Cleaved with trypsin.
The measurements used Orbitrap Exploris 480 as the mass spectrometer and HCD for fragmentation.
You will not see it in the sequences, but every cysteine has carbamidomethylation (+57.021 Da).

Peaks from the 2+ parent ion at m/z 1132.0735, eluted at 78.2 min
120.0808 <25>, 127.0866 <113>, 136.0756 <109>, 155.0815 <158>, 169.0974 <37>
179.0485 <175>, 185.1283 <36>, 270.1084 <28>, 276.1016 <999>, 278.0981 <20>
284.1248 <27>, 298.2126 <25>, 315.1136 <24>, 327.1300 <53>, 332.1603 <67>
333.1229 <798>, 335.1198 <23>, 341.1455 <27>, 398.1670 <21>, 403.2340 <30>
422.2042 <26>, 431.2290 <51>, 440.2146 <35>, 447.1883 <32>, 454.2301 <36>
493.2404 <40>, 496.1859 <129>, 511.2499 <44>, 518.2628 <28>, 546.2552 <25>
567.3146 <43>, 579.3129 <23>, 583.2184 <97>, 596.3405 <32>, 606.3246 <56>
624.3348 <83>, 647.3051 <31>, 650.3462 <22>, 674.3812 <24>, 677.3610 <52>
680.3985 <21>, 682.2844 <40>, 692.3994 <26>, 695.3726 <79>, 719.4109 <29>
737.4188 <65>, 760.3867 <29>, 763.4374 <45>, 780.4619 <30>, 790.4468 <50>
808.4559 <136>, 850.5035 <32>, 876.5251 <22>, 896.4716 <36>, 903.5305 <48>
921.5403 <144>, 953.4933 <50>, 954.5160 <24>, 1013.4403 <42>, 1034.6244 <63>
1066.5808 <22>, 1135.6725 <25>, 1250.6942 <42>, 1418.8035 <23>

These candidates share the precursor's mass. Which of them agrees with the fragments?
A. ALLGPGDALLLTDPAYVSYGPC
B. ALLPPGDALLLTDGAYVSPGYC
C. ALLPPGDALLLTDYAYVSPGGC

A fits best. Matching the b and y ions to the spectrum gives 16 for A, 7 for B and 3 for C.

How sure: 99%
Explained peaks:
y1	179.05
y2	276.10
y3	333.12
y4	496.19
y5	583.22
y6	682.28
y9	1013.44
b2	185.13
b3	298.21
b7	624.33
b8	695.37
b9	808.46
b10	921.54
b11	1034.62
b12	1135.67
b13	1250.69
y3-H2O	315.11
b7-H2O	606.32
b8-H2O	677.36
b9-H2O	790.45
b10-H2O	903.53
a7	596.34
a9	780.46
int(GP-CO)	127.09
int(GP)	155.08
int(PA)	169.10
int(PGD)	270.11
int(DPA)	284.12
int(GPGD)	327.13
int(PAY)	332.16
int(PGDA)	341.15
int(PAYV)	431.23
int(DPAY)	447.19
int(PGDAL)	454.23
int(PAYVS)	518.26
int(PGDALL)	567.31
immonium Y	136.08